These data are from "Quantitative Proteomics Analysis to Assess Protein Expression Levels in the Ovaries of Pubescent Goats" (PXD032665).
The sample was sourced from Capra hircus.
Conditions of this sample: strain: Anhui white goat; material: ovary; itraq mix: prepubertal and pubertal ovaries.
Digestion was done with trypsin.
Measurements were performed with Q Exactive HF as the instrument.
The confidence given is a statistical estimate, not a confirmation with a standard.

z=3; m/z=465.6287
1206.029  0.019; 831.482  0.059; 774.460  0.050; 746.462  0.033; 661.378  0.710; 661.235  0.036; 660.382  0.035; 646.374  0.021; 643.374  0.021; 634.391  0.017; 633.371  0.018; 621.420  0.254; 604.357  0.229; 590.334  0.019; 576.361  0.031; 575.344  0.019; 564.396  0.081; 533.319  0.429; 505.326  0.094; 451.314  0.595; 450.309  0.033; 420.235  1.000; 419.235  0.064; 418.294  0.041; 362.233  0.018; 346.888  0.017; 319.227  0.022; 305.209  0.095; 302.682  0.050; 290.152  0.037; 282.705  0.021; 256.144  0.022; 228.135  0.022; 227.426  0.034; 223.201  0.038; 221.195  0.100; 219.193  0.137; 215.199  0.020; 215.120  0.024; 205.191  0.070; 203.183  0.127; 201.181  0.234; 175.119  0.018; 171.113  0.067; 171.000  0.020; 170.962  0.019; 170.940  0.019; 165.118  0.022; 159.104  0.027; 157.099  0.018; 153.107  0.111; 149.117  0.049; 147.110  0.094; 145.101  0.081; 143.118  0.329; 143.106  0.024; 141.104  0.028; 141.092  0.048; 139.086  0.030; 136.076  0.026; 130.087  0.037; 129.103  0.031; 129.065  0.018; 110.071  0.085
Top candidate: [iTRAQ8plex]-DIAGIGLK[iTRAQ8plex] [almost certain]
Mods: an iTRAQ 8-plex tag on the N-terminus and an iTRAQ 8-plex tag on K8; Formula: C49[13C]14H111N15[15N]2O17; Theoretical neutral mass: 1393.8754 Da; Matched intensity: 66%; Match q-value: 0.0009; Residues the ladder does not order: none
Identified fragments:
m/z 129.065: AG internal
m/z 143.118: GI-CO internal
m/z 171.113: GI internal
m/z 228.135: GIG internal
m/z 282.705: y2²⁺
m/z 305.209: intact tag
m/z 420.235: b1
m/z 451.314: y1
m/z 505.326: a2
m/z 533.319: b2
m/z 564.396: y2
m/z 576.361: a3
m/z 604.357: b3
m/z 621.420: y3
m/z 661.378: b4
m/z 746.462: a5
m/z 774.460: b5
m/z 831.482: b6